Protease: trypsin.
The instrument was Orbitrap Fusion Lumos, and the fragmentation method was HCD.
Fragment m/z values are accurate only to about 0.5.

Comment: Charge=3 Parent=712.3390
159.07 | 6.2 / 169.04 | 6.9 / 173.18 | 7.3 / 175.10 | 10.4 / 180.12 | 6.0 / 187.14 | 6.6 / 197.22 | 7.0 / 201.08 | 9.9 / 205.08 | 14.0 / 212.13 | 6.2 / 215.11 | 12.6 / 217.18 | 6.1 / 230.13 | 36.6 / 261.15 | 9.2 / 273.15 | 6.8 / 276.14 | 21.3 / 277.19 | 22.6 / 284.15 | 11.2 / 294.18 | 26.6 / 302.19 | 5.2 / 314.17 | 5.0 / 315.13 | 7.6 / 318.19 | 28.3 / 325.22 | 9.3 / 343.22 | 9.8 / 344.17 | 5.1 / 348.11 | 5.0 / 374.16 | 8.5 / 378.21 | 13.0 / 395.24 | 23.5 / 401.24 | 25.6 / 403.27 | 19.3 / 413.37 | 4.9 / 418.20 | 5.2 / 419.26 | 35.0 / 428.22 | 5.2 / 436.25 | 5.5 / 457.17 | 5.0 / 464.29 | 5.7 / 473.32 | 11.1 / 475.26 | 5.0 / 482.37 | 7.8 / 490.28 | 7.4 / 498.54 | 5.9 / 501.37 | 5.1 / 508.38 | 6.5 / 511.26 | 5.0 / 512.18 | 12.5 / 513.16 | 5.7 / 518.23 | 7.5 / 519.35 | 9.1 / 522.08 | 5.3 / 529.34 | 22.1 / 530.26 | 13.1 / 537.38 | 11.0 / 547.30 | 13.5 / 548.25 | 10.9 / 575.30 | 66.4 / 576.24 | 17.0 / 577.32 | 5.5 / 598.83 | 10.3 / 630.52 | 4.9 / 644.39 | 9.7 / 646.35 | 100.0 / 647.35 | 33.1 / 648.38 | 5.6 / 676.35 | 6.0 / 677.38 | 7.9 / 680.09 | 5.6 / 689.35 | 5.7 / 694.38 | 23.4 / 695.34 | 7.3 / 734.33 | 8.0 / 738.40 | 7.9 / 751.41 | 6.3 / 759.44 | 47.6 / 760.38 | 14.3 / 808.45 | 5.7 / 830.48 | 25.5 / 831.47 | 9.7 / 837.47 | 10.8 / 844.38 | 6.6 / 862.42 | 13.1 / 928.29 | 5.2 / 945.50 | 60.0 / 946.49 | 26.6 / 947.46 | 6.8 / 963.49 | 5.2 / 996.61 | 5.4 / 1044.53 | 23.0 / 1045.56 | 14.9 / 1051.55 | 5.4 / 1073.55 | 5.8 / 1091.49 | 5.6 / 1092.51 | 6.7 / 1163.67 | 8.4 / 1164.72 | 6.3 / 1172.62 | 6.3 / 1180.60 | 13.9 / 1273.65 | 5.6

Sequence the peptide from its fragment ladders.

The 3+ precursor ion, m/z 712.3390, has neutral mass 2133.995 Da.

y series, reading in from the C-terminus, initial value water plus a proton (19.018):
y1 175.10: +156.08 = R
y3 403.27: +228.17 = possibly D + L/I, or E + V, or M + P, or N + N
y4 518.23: +114.96 = D
y5 575.30: +57.07 = G
y6 646.35: +71.05 = A
y7 759.44: +113.09 = L/I
y8 830.48: +71.04 = A
y9 945.50: +115.02 = D
y10 1044.53: +99.03 = V
y12 1273.65: +229.12 = possibly D + N, or K/Q + T
Delta (MH+ - last y): 861.35 = a stretch that the mass alone does not identify

Start at 1.007 (a proton) and follow the b series from the N-terminus:
b2 201.08: +200.07 = possibly A + E, or C + P, or L/I + S, or T + V
b3 302.19: +101.11 = T
b(n) 734.33: +432.14 = a stretch that the mass alone does not identify
b(n) 862.42: +128.09 = K/Q
b(n) 963.49: +101.07 = T
b(n) 1091.49: +128.00 = K/Q

Result: [gap 200.07]T[gap 432.14](K/Q)T(K/Q)VDALAGD[gap 228.17]R, incomplete where a mass is shown. I and L are not distinguished.

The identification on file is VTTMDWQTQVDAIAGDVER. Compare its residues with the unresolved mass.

200.07 Da is VT, whose residues add up to 200.116.
432.14 Da is MDW, whose residues add up to 432.147.
228.17 Da is VE, whose residues add up to 228.111.
Peptide mass: 2134.000 Da (calculated).

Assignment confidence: confident
Ion assignments:
159.07  immonium W
173.18  a2
175.10  y1
201.08  b2
284.15  b3-H2O
302.19  b3
403.27  y3
473.32  y9++
518.23  y4
537.38  b9-H2O++
575.30  y5
576.24  y5 M+1
644.39  b11-H2O++
646.35  y6
647.35  y6 M+1
734.33  b6
759.44  y7
760.38  y7 M+1
830.48  y8
831.47  y8 M+1
844.38  b7-H2O
862.42  b7
945.50  y9
946.49  y9 M+1
963.49  b8
1044.53  y10
1045.56  y10 M+1
1073.55  b9-H2O
1091.49  b9
1273.65  y12